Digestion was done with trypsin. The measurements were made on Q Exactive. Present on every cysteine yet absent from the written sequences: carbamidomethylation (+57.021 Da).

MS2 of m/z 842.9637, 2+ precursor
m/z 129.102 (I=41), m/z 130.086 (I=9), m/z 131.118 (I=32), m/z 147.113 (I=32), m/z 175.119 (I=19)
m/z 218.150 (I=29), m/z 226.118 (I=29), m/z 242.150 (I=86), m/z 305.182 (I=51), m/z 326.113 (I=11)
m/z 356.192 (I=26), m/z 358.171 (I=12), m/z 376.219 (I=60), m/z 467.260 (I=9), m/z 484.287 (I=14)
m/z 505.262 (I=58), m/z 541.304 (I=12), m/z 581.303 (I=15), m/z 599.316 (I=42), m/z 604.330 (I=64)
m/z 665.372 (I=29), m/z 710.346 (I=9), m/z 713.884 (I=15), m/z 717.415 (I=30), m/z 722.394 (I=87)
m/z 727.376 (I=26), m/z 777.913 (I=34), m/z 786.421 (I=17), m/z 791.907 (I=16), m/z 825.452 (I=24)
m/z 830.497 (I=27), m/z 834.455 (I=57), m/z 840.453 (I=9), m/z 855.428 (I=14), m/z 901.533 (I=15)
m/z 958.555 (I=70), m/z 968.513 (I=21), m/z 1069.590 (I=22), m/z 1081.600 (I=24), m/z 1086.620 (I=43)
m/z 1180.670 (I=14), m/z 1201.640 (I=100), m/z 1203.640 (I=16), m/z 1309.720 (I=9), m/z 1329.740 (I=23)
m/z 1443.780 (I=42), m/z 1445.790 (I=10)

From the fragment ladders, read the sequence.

Precursor m/z 842.9637 at 2+ works out to 1683.913 Da neutral mass.

y ladder from the C-terminus, baseline water + proton = 19.018:
y1 147.113: +128.095 = K
y2 218.150: +71.037 = A
y3 305.182: +87.032 = S
y4 376.219: +71.037 = A
y5 505.262: +129.043 = E
y6 604.330: +99.068 = V
y7 717.415: +113.085 = L/I
y8 830.497: +113.082 = L/I
y9 901.533: +71.036 = A
y10 958.555: +57.022 = G
y11 1086.620: +128.065 = Q
y12 1201.640: +115.020 = D
y13 1329.740: +128.100 = K
y14 1443.780: +114.040 = N
The gap from the last y ion to the whole peptide (MH+) is 241.14, which corresponds to a gap that could be L/I + Q

b ions, from the N-terminus, starting at a proton (1.007):
b2 242.150: +241.143 = a gap that could be L/I + Q
b3 356.192: +114.042 = N
b4 484.287: +128.095 = K
b5 599.316: +115.029 = D
b6 727.376: +128.060 = Q
b? 855.428: +128.052 = a gap that could be Q, or A + G
b? 968.513: +113.085 = L/I
b? 1081.600: +113.087 = L/I
b? 1180.670: +99.070 = V
b? 1309.720: +129.050 = E

Sequence with mass gaps: [gap 241.143]NKDQGALLVEASAK. L = Leu or Ile.

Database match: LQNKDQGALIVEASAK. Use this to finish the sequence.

241.143 = LQ (calculated 241.143)
Calculated mass 1683.916 Da; observed 1683.913 Da.

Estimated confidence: very high
Ion assignments: y1-H2O 129.102 | y1-NH3 130.086 | y1 147.113 | y2 218.150 | b2 242.150 | y3 305.182 | b3 356.192 | internal NKD 358.171 | y4 376.219 | b4-NH3 467.260 | b4 484.287 | y5 505.262 | b10++ 541.304 | b5-H2O 581.303 | b5 599.316 | y6 604.330 | y13++ 665.372 | b6-NH3 710.346 | y14-NH3++ 713.884 | y7 717.415 | y14++ 722.394 | b6 727.376 | y15-NH3++ 777.913 | y15++ 786.421 | y8 830.497 | parent-NH3++ 834.455 | b8 855.428 | y9 901.533 | y10 958.555 | b9 968.513 | y11-NH3 1069.590 | b10 1081.600 | y11 1086.620 | b11 1180.670 | y12 1201.640 | b12 1309.720 | y13 1329.740 | y14 1443.780